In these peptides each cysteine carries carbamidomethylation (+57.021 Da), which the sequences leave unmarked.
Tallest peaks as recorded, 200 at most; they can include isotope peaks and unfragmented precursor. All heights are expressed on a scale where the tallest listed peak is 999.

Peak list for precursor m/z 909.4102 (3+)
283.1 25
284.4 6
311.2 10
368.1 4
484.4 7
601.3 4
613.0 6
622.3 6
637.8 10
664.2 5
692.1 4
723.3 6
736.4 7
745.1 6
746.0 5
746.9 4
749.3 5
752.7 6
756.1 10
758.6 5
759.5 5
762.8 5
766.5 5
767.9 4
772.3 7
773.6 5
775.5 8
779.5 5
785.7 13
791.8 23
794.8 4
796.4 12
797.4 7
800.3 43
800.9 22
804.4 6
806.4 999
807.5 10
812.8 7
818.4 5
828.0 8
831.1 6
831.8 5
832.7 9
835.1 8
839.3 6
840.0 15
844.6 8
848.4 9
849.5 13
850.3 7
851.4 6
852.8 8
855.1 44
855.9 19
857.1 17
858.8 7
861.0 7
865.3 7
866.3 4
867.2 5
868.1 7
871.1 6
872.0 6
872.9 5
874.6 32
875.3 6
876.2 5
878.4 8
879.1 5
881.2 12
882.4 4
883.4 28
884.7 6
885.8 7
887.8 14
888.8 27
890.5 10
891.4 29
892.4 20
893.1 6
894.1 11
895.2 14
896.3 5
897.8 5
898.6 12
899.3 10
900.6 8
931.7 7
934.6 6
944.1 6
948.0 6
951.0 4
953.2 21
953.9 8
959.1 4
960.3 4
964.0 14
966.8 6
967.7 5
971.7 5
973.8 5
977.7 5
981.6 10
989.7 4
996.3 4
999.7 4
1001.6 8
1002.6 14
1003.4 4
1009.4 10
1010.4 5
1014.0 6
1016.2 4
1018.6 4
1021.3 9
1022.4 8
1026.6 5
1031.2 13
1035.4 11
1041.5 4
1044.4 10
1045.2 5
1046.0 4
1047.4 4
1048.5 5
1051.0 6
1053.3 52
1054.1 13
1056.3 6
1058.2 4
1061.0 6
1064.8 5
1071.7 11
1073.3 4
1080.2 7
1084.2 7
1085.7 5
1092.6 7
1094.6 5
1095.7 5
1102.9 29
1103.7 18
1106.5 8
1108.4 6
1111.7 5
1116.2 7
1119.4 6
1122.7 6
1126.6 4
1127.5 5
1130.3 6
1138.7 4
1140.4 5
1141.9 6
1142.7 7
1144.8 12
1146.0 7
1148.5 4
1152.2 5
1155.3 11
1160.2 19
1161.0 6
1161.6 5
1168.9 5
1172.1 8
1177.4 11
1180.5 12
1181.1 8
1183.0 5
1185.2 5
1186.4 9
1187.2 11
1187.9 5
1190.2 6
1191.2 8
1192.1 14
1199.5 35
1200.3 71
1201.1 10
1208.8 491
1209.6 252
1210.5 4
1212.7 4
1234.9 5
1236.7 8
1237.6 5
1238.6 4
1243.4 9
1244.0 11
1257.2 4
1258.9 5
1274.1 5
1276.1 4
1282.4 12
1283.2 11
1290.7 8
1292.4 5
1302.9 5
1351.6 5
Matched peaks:
| m/z | ion |
|---|---|
| 953.2 | y17(2+) |
| 1053.3 | y19(2+) |
| 1102.9 | y20(2+) |
| 1208.8 | y22(2+) |
| 806.4 | b14(2+) |
| 800.3 | y15-H2O(2+) |
| 283.1 | a2 |
Candidate sequences:
* YFPDVTVTWEVDGTTQTTGIENSK with a calcium ion in place of two protons (+37.947 Da) (unlocalised), probability 40%
Observed mass: 2725.209 Da

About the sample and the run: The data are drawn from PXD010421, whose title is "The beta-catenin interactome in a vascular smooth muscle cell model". Sample source (organism): Rattus norvegicus. Recorded for this sample: strain: A10 (ATCC CRL-1476); material: aortic vascular smooth muscle cells; medium: high glucose DMEM with 10% fetal bovine serum; treatment: rabbit serum control pull-down; extract: immunoprecipitate eluate. enzyme=trypsin. Mass spectrometer LTQ Orbitrap Elite, fragmentation CID. The fragment scans are low resolution (about ±0.5 m/z).